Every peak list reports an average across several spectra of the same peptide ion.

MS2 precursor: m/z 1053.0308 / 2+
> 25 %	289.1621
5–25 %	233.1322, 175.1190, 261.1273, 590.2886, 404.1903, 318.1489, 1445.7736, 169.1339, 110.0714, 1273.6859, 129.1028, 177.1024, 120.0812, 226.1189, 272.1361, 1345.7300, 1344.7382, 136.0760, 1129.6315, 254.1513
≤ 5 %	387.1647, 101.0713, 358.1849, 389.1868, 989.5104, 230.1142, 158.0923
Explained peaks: 175.1190 is y1+ +R; 289.1621 is y2+ +N; 404.1903 is y3+ +N(+0.98); 590.2886 is y5+ +SV; 1129.6315 is y10+; 1273.6859 is y12+ +GS; 1344.7382 is y13+ +A; 1445.7736 is y14+ +T; 261.1273 is b2+ +M(+15.99)L; 318.1489 is b3+ +G; 389.1868 is b4+ +A; 158.0923 is y1-NH3+; 272.1361 is y2-NH3+; 387.1647 is y3-NH3+; 254.1513 is b3-CH4SO+; 233.1322 is a2+; 230.1142 is internal-TAG; 1345.7300 is y13+ isotope
Top candidate: M(+15.99)LGADGVTAGSVLLVDSVN(+0.98)NR
Conf.: probable
PTMs: oxidation on M1 and deamidation on N19
Chemical formula: C87H149N25O33S
Calculated monoisotopic mass: 2104.0470 Da
Intensity explained: 79%
Cleavages seen: 11 of 20
From protein: Penicillin-binding protein activator LpoB (lpoB, P0AB38)

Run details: Material from Escherichia coli was analysed. Fragment ions were generated by HCD.